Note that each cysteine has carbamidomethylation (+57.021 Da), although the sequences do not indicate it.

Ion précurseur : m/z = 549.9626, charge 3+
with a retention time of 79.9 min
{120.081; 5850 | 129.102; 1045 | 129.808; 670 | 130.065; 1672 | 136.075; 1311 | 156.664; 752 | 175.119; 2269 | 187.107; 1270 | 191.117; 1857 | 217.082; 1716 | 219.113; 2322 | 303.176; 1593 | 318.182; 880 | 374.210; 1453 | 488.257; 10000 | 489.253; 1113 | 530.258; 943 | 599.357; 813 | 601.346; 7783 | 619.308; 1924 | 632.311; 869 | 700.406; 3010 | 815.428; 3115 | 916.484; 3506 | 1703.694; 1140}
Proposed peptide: FAVETAITDVINAQR
Probability: 99%
Precursor mass error: +1.9 ppm
Bond coverage: 11 of 14
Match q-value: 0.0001
Protein: UDP-glucose 4-epimerase (ASPBRDRAFT_190464, A0A1L9UZN8)
Residues: 161-175
Neutral mass: 1646.866 Da
Order not shown by the fragments: F1-A2, E4-A6
Explained peaks: 120.081 immonium F, 175.119 y1, 191.117 a2, 217.082 int. TD, 219.113 b2, 303.176 y2, 318.182 b3, 374.210 y3, 488.257 y4, 530.258 b5-H2O, 601.346 y5, 619.308 b6, 700.406 y6, 815.428 y7, 916.484 y8

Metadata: Sample organism: Aspergillus brasiliensis CBS 101740. The sample: strain: CBS 101740; material: conidia; treatment: pulsed light; dose: 1.24 J/cm2. Enzyme: trypsin. Acquisition instrument: Q Exactive HF.